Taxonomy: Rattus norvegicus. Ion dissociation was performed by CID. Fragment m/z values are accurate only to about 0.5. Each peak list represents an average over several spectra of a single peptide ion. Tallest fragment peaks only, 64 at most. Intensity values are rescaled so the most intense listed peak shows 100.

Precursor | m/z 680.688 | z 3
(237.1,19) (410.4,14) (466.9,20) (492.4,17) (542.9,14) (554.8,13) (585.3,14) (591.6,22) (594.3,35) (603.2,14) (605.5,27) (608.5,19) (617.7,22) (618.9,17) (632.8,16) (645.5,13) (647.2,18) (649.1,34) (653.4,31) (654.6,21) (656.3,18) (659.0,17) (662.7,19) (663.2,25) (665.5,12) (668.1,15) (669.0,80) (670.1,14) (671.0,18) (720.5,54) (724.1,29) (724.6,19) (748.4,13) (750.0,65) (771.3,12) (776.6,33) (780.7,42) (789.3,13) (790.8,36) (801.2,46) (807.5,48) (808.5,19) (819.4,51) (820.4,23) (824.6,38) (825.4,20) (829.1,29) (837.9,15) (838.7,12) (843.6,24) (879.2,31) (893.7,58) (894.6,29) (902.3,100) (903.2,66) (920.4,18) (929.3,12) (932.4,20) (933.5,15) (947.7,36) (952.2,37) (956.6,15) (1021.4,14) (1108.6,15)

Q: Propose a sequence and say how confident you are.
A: HVEDLPGALSTLSDLHAHK [0.99]

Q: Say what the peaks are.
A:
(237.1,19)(b(2)+) (410.4,14)(b(8)++) (466.9,20)(b(9)++) (492.4,17)(y(4)+) (542.9,14)(?) (554.8,13)(y(10)++) (585.3,14)(?) (591.6,22)(?) (594.3,35)(b(5)+) (603.2,14)(?) (605.5,27)(y(5)+) (608.5,19)(b(12)-H2O++) (617.7,22)(b(12)++) (618.9,17)(?) (632.8,16)(?) (645.5,13)(?) (647.2,18)(y(12)++) (649.1,34)(?) (653.4,31)(?) (654.6,21)(?) (656.3,18)(?) (659.0,17)(?) (662.7,19)(?) (663.2,25)(?) (665.5,12)(?) (668.1,15)(?) (669.0,80)(?) (670.1,14)(?) (671.0,18)(?) (720.5,54)(y(6)+) (724.1,29)(y(14)++) (724.6,19)(?) (748.4,13)(b(7)+) (750.0,65)(?) (771.3,12)(?) (776.6,33)(?) (780.7,42)(y(15)++) (789.3,13)(?) (790.8,36)(?) (801.2,46)(?) (807.5,48)(y(7)+) (808.5,19)(y(7)+ isotope) (819.4,51)(b(8)+) (820.4,23)(b(8)+ isotope) (824.6,38)(?) (825.4,20)(?) (829.1,29)(?) (837.9,15)(y(16)++) (838.7,12)(?) (843.6,24)(b(16)++) (879.2,31)(b(17)++) (893.7,58)(?) (894.6,29)(?) (902.3,100)(y(17)++) (903.2,66)(?) (920.4,18)(y(8)+) (929.3,12)(?) (932.4,20)(b(9)+) (933.5,15)(b(9)+ isotope) (947.7,36)(b(18)++) (952.2,37)(y(18)++) (956.6,15)(?) (1021.4,14)(?) (1108.6,15)(y(10)+)

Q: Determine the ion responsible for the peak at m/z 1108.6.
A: Assignment for m/z 1108.6: y(10)+, i.e. the last 10 residues (STLSDLHAHK), charge 1+.

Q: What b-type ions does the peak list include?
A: b2, b5, b7, b8, b9, b12, b16, b17 and b18.

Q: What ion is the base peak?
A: Ion: y(17)++. m/z: 902.3. Corresponds to the last 17 residues (EDLPGALSTLSDLHAHK), charge 2+.